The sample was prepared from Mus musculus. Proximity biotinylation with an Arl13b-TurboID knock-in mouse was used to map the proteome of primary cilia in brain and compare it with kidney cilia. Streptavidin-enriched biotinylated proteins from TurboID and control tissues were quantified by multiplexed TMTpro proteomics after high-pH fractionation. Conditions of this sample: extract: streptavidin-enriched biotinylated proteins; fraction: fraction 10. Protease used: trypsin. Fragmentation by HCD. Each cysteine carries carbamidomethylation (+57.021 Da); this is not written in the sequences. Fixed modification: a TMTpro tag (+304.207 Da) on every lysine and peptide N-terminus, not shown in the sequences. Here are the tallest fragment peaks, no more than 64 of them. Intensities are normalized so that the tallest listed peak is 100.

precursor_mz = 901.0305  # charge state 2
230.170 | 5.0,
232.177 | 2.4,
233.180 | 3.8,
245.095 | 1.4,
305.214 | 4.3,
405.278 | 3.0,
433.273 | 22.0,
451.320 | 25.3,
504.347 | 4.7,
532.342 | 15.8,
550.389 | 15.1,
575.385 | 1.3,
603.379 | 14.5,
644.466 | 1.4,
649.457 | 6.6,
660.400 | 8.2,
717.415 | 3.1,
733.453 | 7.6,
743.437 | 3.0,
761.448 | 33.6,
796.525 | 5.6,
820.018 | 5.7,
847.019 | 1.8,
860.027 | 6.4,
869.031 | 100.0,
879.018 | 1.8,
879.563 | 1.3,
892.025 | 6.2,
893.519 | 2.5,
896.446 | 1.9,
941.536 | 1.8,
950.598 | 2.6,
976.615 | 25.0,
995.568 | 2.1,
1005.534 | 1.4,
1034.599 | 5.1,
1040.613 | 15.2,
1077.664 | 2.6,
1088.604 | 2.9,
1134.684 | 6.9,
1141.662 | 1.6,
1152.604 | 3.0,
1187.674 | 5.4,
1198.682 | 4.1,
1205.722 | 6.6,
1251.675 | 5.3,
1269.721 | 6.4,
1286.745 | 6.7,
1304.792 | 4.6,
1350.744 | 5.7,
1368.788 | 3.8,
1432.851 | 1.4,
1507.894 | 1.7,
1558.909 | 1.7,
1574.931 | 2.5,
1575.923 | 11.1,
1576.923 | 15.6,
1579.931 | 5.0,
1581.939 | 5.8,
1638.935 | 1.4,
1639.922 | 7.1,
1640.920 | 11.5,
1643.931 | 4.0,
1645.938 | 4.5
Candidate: QVAGTPM[Oxidation]FVVK
Reliability: 0.65
Other possibilities: QVAGTP[Oxidation]MFVVK, probability 0.35
Same sequence; the site is what is uncertain.
From protein: Elongation factor 2 (Eef2, P58252) | Location: 775-785 | Protein's organism: Mus musculus | Measured neutral mass: 1800.046 Da
Ions assigned (top candidate):
230.170 | 5.0 ?,
232.177 | 2.4 ?,
233.180 | 3.8 ?,
245.095 | 1.4 internal PM[Oxidation],
305.214 | 4.3 whole tag,
405.278 | 3.0 a1,
433.273 | 22.0 b1,
451.320 | 25.3 y1,
504.347 | 4.7 a2,
532.342 | 15.8 b2,
550.389 | 15.1 y2,
575.385 | 1.3 a3,
603.379 | 14.5 b3,
644.466 | 1.4 ?,
649.457 | 6.6 y3,
660.400 | 8.2 b4,
717.415 | 3.1 ?,
733.453 | 7.6 a5,
743.437 | 3.0 b5-18,
761.448 | 33.6 b5,
796.525 | 5.6 y4,
820.018 | 5.7 ?,
847.019 | 1.8 ?,
860.027 | 6.4 ?,
869.031 | 100.0 precursor-64^2,
879.018 | 1.8 ?,
879.563 | 1.3 y5-64,
892.025 | 6.2 precursor-18^2,
893.519 | 2.5 ?,
896.446 | 1.9 ?,
941.536 | 1.8 b7-64,
950.598 | 2.6 ?,
976.615 | 25.0 y6-64,
995.568 | 2.1 ?,
1005.534 | 1.4 b7,
1034.599 | 5.1 ?,
1040.613 | 15.2 y6,
1077.664 | 2.6 y7-64,
1088.604 | 2.9 b8-64,
1134.684 | 6.9 y8-64,
1141.662 | 1.6 y7,
1152.604 | 3.0 b8,
1187.674 | 5.4 b9-64,
1198.682 | 4.1 y8,
1205.722 | 6.6 y9-64,
1251.675 | 5.3 b9,
1269.721 | 6.4 y9,
1286.745 | 6.7 b10-64,
1304.792 | 4.6 y10-64,
1350.744 | 5.7 b10,
1368.788 | 3.8 y10,
1432.851 | 1.4 ?,
1507.894 | 1.7 ?,
1558.909 | 1.7 ?,
1574.931 | 2.5 ?,
1575.923 | 11.1 ?,
1576.923 | 15.6 ?,
1579.931 | 5.0 ?,
1581.939 | 5.8 ?,
1638.935 | 1.4 ?,
1639.922 | 7.1 ?,
1640.920 | 11.5 ?,
1643.931 | 4.0 ?,
1645.938 | 4.5 ?